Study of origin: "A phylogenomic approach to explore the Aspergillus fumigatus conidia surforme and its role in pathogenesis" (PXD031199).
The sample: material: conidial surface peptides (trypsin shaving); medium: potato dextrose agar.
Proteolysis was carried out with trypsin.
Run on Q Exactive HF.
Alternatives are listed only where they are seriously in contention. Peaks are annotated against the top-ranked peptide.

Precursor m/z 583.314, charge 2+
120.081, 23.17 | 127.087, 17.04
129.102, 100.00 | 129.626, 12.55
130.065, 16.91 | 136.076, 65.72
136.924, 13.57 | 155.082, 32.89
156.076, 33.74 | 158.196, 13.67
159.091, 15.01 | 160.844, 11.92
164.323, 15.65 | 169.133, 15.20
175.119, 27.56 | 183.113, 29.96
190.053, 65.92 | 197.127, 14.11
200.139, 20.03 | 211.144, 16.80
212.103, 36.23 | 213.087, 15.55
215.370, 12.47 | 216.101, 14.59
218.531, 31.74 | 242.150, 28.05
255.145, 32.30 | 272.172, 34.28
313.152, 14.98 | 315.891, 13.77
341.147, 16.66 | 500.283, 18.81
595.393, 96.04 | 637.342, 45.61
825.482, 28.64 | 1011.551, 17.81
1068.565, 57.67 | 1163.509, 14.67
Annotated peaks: 175.119 is y1 +R, 272.172 is y2 +P, 595.393 is y5 +PLL, 825.482 is y7 +TE, 1011.551 is y9 +GE, 1068.565 is y10 +G, 155.082 is b2 +PG, 212.103 is b3 +G, 341.147 is b4 +E, 255.145 is y2-NH3, 127.087 is a2, 313.152 is a4
Best hit: PGGETEPLLPR
Probability: 99%
Mods: none; Chemical formula: C51H84N14O17; Calculated mass: 1164.6139 Da; Intensity explained: 38%; Bonds covered: 7 of 10; Order taken from the database: T5-E6, P7-L9